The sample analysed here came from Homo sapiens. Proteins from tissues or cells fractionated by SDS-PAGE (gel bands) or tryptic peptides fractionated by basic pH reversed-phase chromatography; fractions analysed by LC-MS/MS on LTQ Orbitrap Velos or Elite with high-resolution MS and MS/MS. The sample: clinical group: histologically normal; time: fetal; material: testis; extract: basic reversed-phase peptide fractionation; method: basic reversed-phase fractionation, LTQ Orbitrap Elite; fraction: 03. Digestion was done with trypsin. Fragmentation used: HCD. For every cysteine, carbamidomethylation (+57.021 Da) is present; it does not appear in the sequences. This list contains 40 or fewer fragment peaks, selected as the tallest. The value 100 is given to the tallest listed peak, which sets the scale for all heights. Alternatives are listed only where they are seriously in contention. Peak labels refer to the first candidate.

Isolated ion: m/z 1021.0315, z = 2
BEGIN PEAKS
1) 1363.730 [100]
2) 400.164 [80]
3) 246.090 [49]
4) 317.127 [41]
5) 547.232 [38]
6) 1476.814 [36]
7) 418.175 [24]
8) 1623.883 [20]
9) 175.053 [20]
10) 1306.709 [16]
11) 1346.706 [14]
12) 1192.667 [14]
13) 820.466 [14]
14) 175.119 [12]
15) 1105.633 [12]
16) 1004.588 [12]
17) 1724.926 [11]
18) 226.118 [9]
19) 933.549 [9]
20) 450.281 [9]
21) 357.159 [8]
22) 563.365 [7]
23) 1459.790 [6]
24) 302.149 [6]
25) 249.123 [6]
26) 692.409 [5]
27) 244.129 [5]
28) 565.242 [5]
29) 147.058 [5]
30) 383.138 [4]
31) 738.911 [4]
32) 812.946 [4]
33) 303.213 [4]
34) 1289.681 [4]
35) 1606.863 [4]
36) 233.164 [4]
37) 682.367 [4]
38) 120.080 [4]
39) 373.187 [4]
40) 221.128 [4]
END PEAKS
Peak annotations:
mz,ion
175.12,y1
303.21,y2
450.28,y3
563.37,y4
692.41,y5
820.47,y6
933.55,y7
1004.59,y8
1105.63,y9
1192.67,y10
1306.71,y11
1363.73,y12
682.37,y12 2+
1476.81,y13
738.91,y13 2+
1623.88,y14
1724.93,y15
175.05,b1
246.09,b2
317.13,b3
418.18,b4
565.24,b5
1289.68,y11-NH3
1346.71,y12-NH3
1459.79,y13-NH3
1606.86,y14-NH3
400.16,b4-H2O
547.23,b5-H2O
147.06,a1
221.13,internal TF-CO
226.12,internal AAT-H2O
244.13,internal AAT
249.12,internal TF
120.08,imm. F
Candidate: [Carbamyl]-MAATFIGNSTAIQELFKR
Match confidence: 99%
Other possibilities: nothing close
Mods: carbamylation on the N-terminus; Calculated mass: 2040.0462 Da; Share of listed intensity explained: 95%; Source protein: Tubulin beta-4A chain (TUBB4A, P04350); Organism: Homo sapiens; Observed mass: 2040.048 Da